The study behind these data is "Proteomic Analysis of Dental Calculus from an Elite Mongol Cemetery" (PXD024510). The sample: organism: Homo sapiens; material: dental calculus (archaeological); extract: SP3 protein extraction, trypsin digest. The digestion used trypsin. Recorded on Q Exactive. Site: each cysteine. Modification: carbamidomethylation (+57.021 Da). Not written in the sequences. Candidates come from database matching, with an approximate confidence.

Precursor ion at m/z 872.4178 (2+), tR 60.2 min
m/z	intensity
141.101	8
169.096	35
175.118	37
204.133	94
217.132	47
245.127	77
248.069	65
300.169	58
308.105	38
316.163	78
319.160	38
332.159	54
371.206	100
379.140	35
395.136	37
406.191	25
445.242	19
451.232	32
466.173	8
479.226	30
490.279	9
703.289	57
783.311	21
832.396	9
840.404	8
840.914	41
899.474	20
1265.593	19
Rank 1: FPAYLQQLTM(ox)ESN(deam)GK, 0.98
Mods: oxidation on M10 and deamidation on N13
Error: +1.4 ppm
Matched intensity: 49%
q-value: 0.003
Measured neutral mass: 1742.821 Da
Residues whose order the peaks leave open: F1-P2, L5-L8, T9-E11, G14-K15
Ion assignments: 204.13 [y2], 316.16 [b3], 245.13 [b2], 332.16 [internal PAY], 217.13 [a2], 319.16 [y3], 451.23 [a4], 479.23 [b4], 406.19 [y4], 783.31 [y7], 445.24 [internal PAYL], 1265.59 [y11], 832.40 [y8-CH4SO]